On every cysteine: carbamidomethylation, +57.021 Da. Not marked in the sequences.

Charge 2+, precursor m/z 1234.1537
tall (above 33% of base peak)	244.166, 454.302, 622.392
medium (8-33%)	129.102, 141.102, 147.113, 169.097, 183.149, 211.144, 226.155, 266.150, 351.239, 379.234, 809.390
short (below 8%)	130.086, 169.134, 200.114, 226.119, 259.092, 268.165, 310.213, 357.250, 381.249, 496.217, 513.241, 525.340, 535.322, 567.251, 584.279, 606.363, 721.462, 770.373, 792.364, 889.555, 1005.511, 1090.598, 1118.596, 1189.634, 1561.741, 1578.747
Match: (carb)-RSPEAPQPVIAMEEPAVPAPLPK
How sure: 99%
Mods: carbamylation on the N-terminus
Error: -0.5 ppm
Source protein: Hematopoietic lineage cell-specific protein (HCLS1, P14317)
Protein's organism: Homo sapiens
Annotated peaks:
244.166  y2
622.392  y6
454.302  y4
169.097  AP internal
379.234  PAPL internal
266.150  PAP internal
183.149  PL-28 internal
226.155  y2-18
809.390  b7
129.102  y1-18
141.102  AP-28 internal
211.144  PL internal
147.113  y1
584.279  b5
513.241  b4
1005.511  b9
525.340  y5
1118.596  b10
268.165  PAV internal
889.555  y9
1578.747  b14
381.249  PVIA internal
357.250  y3
200.114  b1
792.364  b7-17
1189.634  b11
1561.741  b14-17
130.086  y1-17
259.092  EE internal
226.119  PQ internal
721.462  y7
310.213  PVI internal
496.217  b4-17
606.363  PQPVIA internal
1090.598  a10
567.251  b5-17
535.322  PQPVI internal

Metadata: The sample was taken from Homo sapiens. Conditions of this sample: clinical group: histologically normal; time: adult; material: CD4+ T cells; extract: basic reversed-phase peptide fractionation; method: basic reversed-phase fractionation, LTQ Orbitrap Velos; fraction: 08. Digest: trypsin. For these spectra the fragmentation method was HCD.